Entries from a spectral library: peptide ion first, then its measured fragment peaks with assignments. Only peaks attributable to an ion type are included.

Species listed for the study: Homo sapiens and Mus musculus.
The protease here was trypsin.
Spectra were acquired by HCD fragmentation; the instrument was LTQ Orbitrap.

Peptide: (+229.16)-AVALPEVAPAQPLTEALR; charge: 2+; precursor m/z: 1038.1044
141.102 | 48 int AP-CO
169.097 | 56 int AP
175.118 | 226 y1
183.149 | 67 int LP-CO
211.143 | 60 int LP
226.118 | 122 int QP
227.102 | 114 int PE
230.169 | 1000 whole tag
271.176 | 45 y2-NH3
273.212 | 166 a1
297.155 | 150 int PAQ
301.207 | 339 b1
326.171 | 74 int PEV
359.239 | 76 y3
372.281 | 96 a2
397.207 | 77 int PEVA
400.275 | 473 b2
443.318 | 104 a3
471.312 | 840 b3
556.401 | 83 a4
584.396 | 284 b4
782.438 | 60 y7-NH3
799.464 | 111 y7
810.489 | 114 b6
980.595 | 81 b8
1095.612 | 182 y10
1166.647 | 123 y11
1265.716 | 121 y12
1491.809 | 592 y14
1604.892 | 78 y15
1675.931 | 81 y16
1774.992 | 45 y17
Match confidence: 99%

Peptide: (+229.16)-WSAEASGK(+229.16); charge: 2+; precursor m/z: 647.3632
159.092 | 46 imm. W
230.170 | 1000 whole tag
288.119 | 22 int SAE
376.276 | 331 y1
388.255 | 143 a1
416.250 | 190 b1
433.298 | 139 y2
475.288 | 46 a2
503.283 | 172 b2
520.330 | 184 y3
546.325 | 53 a3
574.320 | 105 b3
591.367 | 203 y4
638.359 | 29 precursor-H2O++
675.367 | 71 a4
703.362 | 266 b4
720.410 | 101 y5
746.404 | 25 a5
774.399 | 124 b5
791.447 | 107 y6
833.437 | 24 a6
860.468 | 24 y7-H2O
861.431 | 64 b6
878.479 | 270 y7
918.453 | 26 b7
Match confidence: 99%

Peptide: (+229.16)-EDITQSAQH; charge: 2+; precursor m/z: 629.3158
110.071 | 521 imm. H
156.077 | 1000 y1
159.076 | 24 int SA
198.087 | 50 int QS-H2O
212.103 | 20 int TQ-H2O
216.097 | 15 int QS
230.113 | 37 int TQ
230.170 | 123 whole tag
266.124 | 80 y2-H2O
267.108 | 237 y2-NH3
284.135 | 19 y2
287.135 | 16 int QSA
331.218 | 66 a1
338.145 | 16 y3-NH3
355.172 | 19 y3
359.213 | 133 b1
442.204 | 16 y4
474.239 | 937 b2
559.328 | 73 a3
587.323 | 482 b3
660.375 | 57 a4
670.360 | 205 b4-H2O
688.370 | 368 b4
788.433 | 116 a5
798.418 | 81 b5-H2O
816.428 | 326 b5
875.465 | 120 a6
885.450 | 254 b6-H2O
886.442 | 22 b6-NH3
903.460 | 307 b6
946.502 | 67 a7
956.486 | 81 b7-H2O
974.497 | 94 b7
1074.562 | 21 a8
1102.555 | 33 b8
Match confidence: 99%

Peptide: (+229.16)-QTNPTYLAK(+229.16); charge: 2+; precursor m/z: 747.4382
136.075 | 66 imm. Y
171.112 | 35 int PT-CO
181.097 | 45 int PT-H2O
199.107 | 38 int PT
212.102 | 37 int NP
216.097 | 33 int TN
230.170 | 1000 whole tag
330.233 | 265 a1
344.160 | 70 int PTY-H2O
358.228 | 383 b1
362.170 | 66 int PTY
376.275 | 381 y1
431.280 | 72 a2
441.265 | 27 b2-H2O
447.312 | 247 y2
459.276 | 191 b2
545.323 | 121 a3
555.308 | 32 b3-H2O
556.292 | 48 b3-NH3
560.396 | 164 y3
573.318 | 337 b3
670.371 | 37 b4
723.458 | 123 y4
738.924 | 33 precursor-NH3++
743.424 | 47 a5
753.408 | 50 b5-H2O
771.417 | 121 b5
824.506 | 47 y5
906.486 | 90 a6
916.469 | 33 b6-H2O
921.558 | 234 y6
934.481 | 117 b6
1035.602 | 38 y7
1047.565 | 65 b7
1136.643 | 35 y8
Match confidence: 99%

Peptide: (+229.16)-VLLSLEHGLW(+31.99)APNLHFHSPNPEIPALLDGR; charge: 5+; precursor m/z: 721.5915
110.071 | 1000 imm. H
230.170 | 291 whole tag
232.140 | 228 y2
282.181 | 61 int IPA
329.239 | 45 b1
371.216 | 60 y7++
442.323 | 44 b2
460.252 | 47 y4
511.316 | 73 b7++
539.827 | 117 b8++
555.407 | 50 b3
573.335 | 86 y5
596.370 | 37 b9++
642.439 | 88 b4
644.373 | 103 y6
705.403 | 106 b10++
740.922 | 75 b11++
741.425 | 439 y7
755.523 | 58 b5
846.469 | 73 b13++
854.510 | 36 y8
884.565 | 194 b6
903.011 | 56 b14++
Match confidence: 90%